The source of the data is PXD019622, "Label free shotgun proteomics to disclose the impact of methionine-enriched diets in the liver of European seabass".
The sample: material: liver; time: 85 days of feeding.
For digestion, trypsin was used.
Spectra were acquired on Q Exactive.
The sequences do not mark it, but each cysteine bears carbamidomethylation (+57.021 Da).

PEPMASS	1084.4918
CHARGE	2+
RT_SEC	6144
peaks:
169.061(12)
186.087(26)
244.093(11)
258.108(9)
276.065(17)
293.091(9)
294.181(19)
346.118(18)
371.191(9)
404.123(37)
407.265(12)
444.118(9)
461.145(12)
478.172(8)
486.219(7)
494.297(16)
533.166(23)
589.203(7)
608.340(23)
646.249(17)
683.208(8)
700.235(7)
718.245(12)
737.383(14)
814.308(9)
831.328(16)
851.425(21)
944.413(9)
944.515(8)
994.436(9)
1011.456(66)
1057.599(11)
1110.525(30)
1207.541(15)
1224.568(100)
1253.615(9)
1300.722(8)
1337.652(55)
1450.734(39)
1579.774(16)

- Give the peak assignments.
  169.06 -> b(2)-NH3 | 186.09 -> b(2) | 244.09 -> internal DQ | 258.11 -> internal QE | 276.07 -> internal CD | 294.18 -> y(2) | 346.12 -> b(3) | 371.19 -> internal QEL | 404.12 -> internal QCD | 407.27 -> y(3) | 444.12 -> b(4)-NH3 | 461.15 -> b(4) | 486.22 -> internal DQEL | 494.30 -> y(4) | 533.17 -> internal CDQE | 589.20 -> b(5) | 608.34 -> y(5) | 700.24 -> b(6)-H2O | 718.25 -> b(6) | 737.38 -> y(6) | 814.31 -> b(7)-NH3 | 831.33 -> b(7) | 851.43 -> y(7) | 944.41 -> b(8) | 994.44 -> y(8)-NH3 | 1011.46 -> y(8) | 1110.53 -> y(9) | 1207.54 -> y(10)-NH3 | 1224.57 -> y(10) | 1337.65 -> y(11) | 1450.73 -> y(12) | 1579.77 -> y(13)

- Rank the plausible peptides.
  GQCDQELINVCNENSLFK [99%]

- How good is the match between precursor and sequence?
  The deviation from the calculated m/z of 1084.4910 is +0.8 ppm.

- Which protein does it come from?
  Clathrin heavy chain (cltca, A0A8P4G7Q3), residues 924 to 941.

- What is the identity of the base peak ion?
  For m/z 1224.568, the assignment is y(10): the last 10 residues (NVCNENSLFK), charge 1+.

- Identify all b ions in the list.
  b2, b3, b4, b5, b6, b7 and b8.